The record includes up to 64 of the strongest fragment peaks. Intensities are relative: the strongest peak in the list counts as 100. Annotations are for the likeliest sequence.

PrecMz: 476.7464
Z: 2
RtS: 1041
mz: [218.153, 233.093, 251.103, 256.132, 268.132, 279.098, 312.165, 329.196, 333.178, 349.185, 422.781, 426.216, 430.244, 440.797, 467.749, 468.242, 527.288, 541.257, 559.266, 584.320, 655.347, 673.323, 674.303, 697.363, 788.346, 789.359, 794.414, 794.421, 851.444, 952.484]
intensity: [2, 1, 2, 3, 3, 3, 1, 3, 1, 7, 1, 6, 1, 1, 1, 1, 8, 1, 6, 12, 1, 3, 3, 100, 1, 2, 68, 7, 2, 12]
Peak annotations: [(256.132, "b3"), (312.165, "y3-NH3"), (329.196, "y3"), (349.185, "y7^2+"), (467.749, "p-H2O^2+"), (468.242, "p-NH3^2+"), (697.363, "y7"), (794.414, "y8"), (952.484, "p")]
Peptide: SAPSPSPPGR (prob. 80%)

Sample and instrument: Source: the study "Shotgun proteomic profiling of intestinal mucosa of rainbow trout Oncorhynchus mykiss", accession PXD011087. Sampled organism(s): Oncorhynchus mykiss. Recorded for this sample: material: posterior intestinal mucosa; treatment: mock exposure (sterile tryptic soya broth); time: 3 days post exposure; extract: FASP tryptic digest. Proteins were proteolysed with trypsin. The instrument in this experiment was TripleTOF 5600.